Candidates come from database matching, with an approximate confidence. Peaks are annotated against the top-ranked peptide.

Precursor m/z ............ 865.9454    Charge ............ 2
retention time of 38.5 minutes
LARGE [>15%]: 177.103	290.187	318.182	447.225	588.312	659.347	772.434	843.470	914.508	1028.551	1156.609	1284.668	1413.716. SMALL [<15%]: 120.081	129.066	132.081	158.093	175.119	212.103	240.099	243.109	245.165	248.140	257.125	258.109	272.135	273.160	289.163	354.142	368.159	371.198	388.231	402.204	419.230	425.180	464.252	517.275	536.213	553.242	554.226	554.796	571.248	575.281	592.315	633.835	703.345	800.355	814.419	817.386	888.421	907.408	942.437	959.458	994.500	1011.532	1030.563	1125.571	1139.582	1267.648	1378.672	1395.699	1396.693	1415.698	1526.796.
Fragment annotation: {"y1": 175.119, "y2": 289.163, "y3": 388.231, "y4": 517.275, "y5": 588.312, "y6": 659.347, "y7": 772.434, "y8": 843.470, "y9": 914.508, "y10": 1028.551, "y11": 1156.609, "y12": 1284.668, "y13": 1413.716, "y14": 1526.796, "b2": 318.182, "b3": 447.225, "b4": 575.281, "b5": 703.345, "b6": 817.386, "b7": 888.421, "b8": 959.458, "y1-17": 158.093, "y2-17": 272.135, "y10-17": 1011.532, "y11-17": 1139.582, "y12-17": 1267.648, "y12-18^2": 633.835, "y13-18": 1395.699, "y13-17": 1396.693, "b6-17": 800.355, "b8-17": 942.437, "b10-18": 1125.571, "a1": 177.103, "a2": 290.187, "a3": 419.230, "internal-EQ-18": 240.099, "internal-QN": 243.109, "internal-QQ": 257.125, "internal-EQ": 258.109, "Imm-F": 120.081}
Likeliest peptide: [Carbamidomethyl]-FLEQQNAALAAEVNR (75%) / another sequence or form (25%)
Neutral mass: 1729.876 Da

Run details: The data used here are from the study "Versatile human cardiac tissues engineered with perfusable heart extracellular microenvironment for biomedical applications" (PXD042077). The specimen is from Sus scrofa domesticus. Sample conditions: material: decellularized heart extracellular matrix hydrogel. Digestion protease: trypsin. Recorded with HCD fragmentation (instrument: Q Exactive HF).